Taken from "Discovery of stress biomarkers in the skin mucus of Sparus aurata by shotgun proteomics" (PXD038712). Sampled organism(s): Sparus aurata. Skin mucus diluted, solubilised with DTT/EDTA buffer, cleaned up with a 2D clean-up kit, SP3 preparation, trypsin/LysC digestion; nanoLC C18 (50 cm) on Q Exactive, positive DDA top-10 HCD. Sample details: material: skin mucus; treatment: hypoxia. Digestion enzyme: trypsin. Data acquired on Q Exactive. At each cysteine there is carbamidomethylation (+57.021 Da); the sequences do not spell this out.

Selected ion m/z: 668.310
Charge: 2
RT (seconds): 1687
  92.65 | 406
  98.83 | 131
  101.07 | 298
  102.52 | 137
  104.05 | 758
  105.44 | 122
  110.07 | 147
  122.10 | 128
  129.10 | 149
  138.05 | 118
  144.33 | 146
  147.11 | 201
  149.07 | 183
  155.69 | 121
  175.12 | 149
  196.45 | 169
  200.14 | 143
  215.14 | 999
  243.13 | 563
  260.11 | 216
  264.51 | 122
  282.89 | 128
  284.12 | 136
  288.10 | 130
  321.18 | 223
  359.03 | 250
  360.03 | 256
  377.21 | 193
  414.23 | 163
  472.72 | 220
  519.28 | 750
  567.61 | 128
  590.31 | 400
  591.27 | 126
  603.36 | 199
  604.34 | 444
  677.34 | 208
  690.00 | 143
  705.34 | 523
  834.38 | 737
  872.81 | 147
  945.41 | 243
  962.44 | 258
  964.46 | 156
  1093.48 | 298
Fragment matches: immonium Q (101.07), immonium M (104.05), y1-18 (129.10), y1 (147.11), a2 (215.14), b2 (243.13), internal-MQ (260.11), internal-DAP (284.12), y3 (321.18), y9-18^2 (472.72), y5 (519.28), y6 (590.31), y7 (705.34), y8 (834.38), y9-17 (945.41), y9 (962.44), y10 (1093.48)
Top candidate: ELMQEDAPTSSK (prob. 0.99)
Modifications: none | Chemical formula: C54H90N14O23S | Matched intensity: 59% | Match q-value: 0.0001 | From protein: Diaphanous related formin 1 (DIAPH1, A0A671U8B6) | Protein positions: 348-359 | Protein's organism: Sparus aurata